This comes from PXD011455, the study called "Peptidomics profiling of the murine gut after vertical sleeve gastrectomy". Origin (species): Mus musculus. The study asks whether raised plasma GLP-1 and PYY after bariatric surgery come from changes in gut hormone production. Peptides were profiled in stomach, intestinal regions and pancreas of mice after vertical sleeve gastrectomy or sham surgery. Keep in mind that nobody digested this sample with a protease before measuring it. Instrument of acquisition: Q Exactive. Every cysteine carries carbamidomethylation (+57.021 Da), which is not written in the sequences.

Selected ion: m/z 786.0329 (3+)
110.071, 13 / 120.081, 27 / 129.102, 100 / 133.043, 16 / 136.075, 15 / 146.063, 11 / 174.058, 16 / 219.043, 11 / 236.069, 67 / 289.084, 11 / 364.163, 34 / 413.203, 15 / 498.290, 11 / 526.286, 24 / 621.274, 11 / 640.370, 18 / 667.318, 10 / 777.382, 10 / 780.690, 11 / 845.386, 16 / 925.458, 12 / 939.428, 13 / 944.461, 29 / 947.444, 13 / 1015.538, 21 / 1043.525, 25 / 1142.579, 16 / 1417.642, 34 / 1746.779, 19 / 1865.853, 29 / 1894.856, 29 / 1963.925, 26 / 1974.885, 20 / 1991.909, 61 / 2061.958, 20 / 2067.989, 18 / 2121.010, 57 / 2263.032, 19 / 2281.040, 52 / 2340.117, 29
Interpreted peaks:
- F immonium, 120.08
- C(cam) immonium, 133.04
- a1, 146.06
- b1, 174.06
- y2, 236.07
- b2, 289.08
- y3, 364.16
- y8^2, 413.20
- y6, 667.32
- b7, 845.39
- y9, 939.43
- b8, 944.46
- b9, 1043.53
- b10, 1142.58
- b12, 1417.64
- b16, 1746.78
- y18-NH3, 1963.93
- b18-H2O, 1974.89
- y19, 2067.99
- b19, 2121.01
- b20-H2O, 2263.03
- b20, 2281.04
Top hit: [Acetyl]-MDSQGRKVVVCDNGTGFVKCG (confident)
PTMs: acetylation on the N-terminus
Calculated monoisotopic mass: 2355.0770 Da
Cleavages seen: 13 of 20
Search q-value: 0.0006
Neutral mass: 2355.077 Da
Stretches of unproven order: S3-K7, C11-D12, G14-T15, F17-V18